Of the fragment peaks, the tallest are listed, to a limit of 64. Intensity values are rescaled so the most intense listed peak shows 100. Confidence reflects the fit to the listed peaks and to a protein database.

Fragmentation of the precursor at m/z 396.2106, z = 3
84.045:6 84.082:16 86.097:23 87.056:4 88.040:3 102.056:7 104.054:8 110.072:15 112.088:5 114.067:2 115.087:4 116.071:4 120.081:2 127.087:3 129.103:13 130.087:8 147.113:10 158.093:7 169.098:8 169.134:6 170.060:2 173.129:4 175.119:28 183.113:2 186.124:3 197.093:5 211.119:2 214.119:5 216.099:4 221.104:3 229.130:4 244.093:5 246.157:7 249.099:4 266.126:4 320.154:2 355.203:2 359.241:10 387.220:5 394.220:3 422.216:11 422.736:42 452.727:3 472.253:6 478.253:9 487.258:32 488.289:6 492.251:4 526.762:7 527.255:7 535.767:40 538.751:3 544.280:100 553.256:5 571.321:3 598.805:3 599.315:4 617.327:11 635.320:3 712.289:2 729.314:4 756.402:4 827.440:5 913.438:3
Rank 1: VNEAREELAR (confident, 99%)
Mods: none | Molecular formula: C48H83N17O18 | Source protein: ADP-ribosylation factor (arf2b, A0A671Y375)
Assigned peaks:
mz,ion
84.045,E-H2O immonium
86.097,L/I immonium
87.056,N immonium
102.056,E immonium
112.088,R-NH3 immonium
158.093,y1-NH3
175.119,y1
186.124,a2
197.093,b2-NH3
214.119,b2
216.099,int NE-CO
229.130,y2-NH3
244.093,int NE
246.157,y2
359.241,y3
387.220,y6^2+
422.736,y7^2+
478.253,y8-H2O^2+
487.258,y8^2+
488.289,y4
535.767,y9-NH3^2+
544.280,y9^2+
599.315,y5-H2O
617.327,y5
756.402,y6-NH3
827.440,y7-NH3

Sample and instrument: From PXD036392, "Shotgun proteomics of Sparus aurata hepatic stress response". This one is from Sparus aurata. Digest: trypsin. These spectra were measured on Q Exactive.